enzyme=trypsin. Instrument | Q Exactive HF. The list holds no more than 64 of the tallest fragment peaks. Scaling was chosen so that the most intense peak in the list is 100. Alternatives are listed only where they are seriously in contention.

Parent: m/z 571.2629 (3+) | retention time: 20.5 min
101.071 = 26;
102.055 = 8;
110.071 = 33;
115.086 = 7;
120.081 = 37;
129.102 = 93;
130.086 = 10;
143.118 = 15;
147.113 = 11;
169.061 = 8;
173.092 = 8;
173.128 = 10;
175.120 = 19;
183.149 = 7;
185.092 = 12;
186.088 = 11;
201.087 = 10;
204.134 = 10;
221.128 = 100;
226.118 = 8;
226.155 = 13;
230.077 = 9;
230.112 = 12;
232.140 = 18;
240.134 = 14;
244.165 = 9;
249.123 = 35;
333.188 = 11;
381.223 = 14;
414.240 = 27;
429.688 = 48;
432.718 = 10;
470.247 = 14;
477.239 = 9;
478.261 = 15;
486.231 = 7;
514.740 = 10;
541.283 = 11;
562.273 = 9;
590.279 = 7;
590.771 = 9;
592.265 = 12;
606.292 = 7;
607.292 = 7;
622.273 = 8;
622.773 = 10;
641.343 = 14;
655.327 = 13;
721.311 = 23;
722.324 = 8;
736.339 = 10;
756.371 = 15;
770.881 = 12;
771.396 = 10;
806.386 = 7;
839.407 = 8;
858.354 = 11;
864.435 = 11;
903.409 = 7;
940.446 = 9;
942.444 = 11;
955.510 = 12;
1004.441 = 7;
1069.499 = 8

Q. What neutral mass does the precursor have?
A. Taking the proton mass 1.00728 off the m/z and then multiplying by 3 gives 1710.767 Da.

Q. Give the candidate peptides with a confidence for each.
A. TFTTQETM[Oxidation]TNAHSAR 0.99

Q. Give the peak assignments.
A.
ion	m/z
y1	175.120
y3	333.188
y4	470.247
y5	541.283
y6	655.327
y7	756.371
y8	903.409
b2	249.123
y8-64	839.407
y10-64	1069.499
y11-18^2	622.273
y11-17^2	622.773
a2	221.128
immonium Q	101.071
immonium E	102.055
immonium H	110.071
immonium F	120.081

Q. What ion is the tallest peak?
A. The peak at m/z 221.128 belongs to a2, i.e. the first 2 residues (TF), charge 1+, minus CO.

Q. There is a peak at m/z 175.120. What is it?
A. The peak at m/z 175.120 comes from y1, that is, the last residue (R), charge 1+.